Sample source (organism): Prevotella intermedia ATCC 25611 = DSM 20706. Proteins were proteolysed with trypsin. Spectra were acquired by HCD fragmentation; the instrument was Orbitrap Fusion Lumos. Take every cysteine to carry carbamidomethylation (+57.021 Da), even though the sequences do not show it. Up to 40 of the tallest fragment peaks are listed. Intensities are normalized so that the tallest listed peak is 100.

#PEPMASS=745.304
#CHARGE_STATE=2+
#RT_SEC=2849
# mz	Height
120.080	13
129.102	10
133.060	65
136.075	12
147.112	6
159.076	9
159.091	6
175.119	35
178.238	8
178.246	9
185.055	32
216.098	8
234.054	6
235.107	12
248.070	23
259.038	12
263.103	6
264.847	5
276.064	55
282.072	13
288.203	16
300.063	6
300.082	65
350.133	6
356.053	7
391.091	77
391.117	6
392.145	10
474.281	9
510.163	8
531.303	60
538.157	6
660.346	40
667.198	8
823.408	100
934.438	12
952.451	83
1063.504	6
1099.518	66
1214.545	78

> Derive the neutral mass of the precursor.
That works out to 1488.593 Da: (m/z − 1.00728) × 2.

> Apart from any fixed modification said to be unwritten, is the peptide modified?
No, none.

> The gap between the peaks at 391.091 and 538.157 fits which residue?
They sit 147.066 apart, and that matches phenylalanine (F) (residue mass 147.068).

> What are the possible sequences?
DCDFEYEGWIR
Chance of being right: 99%

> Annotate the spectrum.
y1+ = 175.119, y2+ = 288.203, y3+ = 474.281, y4+ = 531.303, y5+ = 660.346, y6+ = 823.408, y7+ = 952.451, y8+ = 1099.518, y9+ = 1214.545, b2+ = 276.064, b3+ = 391.091, b4+ = 538.157, b5+ = 667.198, y7-H2O+ = 934.438, a2+ = 248.070, a4+ = 510.163, int(DF-CO) = 235.107, int(DF) = 263.103, int(YEG) = 350.133, int(DFE) = 392.145, imm(F) = 120.080, imm(Y) = 136.075, imm(W) = 159.091

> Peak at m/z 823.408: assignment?
m/z: 823.408 | Ion: y6+ | Description: the last 6 residues (YEGWIR), charge 1+

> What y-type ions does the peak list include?
y1, y2, y3, y4, y5, y6, y7, y8 and y9.

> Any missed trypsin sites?
No, none.

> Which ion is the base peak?
m/z 823.408 represents y6+, namely the last 6 residues (YEGWIR), charge 1+.